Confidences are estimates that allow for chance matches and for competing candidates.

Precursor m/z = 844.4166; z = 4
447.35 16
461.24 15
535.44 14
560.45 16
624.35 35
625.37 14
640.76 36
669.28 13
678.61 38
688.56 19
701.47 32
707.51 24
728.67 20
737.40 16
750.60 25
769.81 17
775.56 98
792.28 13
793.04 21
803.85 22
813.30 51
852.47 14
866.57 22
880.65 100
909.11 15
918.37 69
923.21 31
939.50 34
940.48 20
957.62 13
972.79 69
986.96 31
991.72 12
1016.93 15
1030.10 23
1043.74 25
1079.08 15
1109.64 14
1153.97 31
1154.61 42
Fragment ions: y4 (461.24) | y5 (624.35) | y5 M+1 (625.37) | b15³⁺ (640.76) | y6 (737.40) | y7 (852.47) | y8 (939.50) | y8 M+1 (940.48) | b16²⁺ (1016.93) | y10 (1109.64) | y19²⁺ (1153.97)
Ranked matches:
* (+229.16)-NVGSPSANIPEHWHYISFGLSDLYGDNR [very likely]
Mods: a TMT 6/10/11-plex tag on the N-terminus | Elemental formula: C149[13C]4H221N40[15N]O46 | Monoisotopic mass: 3373.6319 Da | Error: +1.6 ppm | Matched intensity: 21% | Protein match: Suppressor of fused homolog (SUFU, Q9UMX1) | Position in protein: 76-103 | Precursor neutral mass: 3373.637 Da | Order not shown by the fragments: N1-I9, P10-Y15, S17-F18, G19-L20, G25-R28

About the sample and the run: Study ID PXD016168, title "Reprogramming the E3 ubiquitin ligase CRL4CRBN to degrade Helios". This sample is of Homo sapiens origin. Sample conditions: run type: fraction series; strain: Jurkat; material: cells; health: T-cell acute lymphoblastic leukemia cell line; time: 4 hours; tmt channels: vehicle (DMSO) x3, ALV1 1 µM, ALV2 1 µM; fraction: 11. Digestion protease: trypsin. Instrument: Orbitrap Fusion Lumos (fragmentation by CID). The fragment scans are low resolution (about ±0.5 m/z).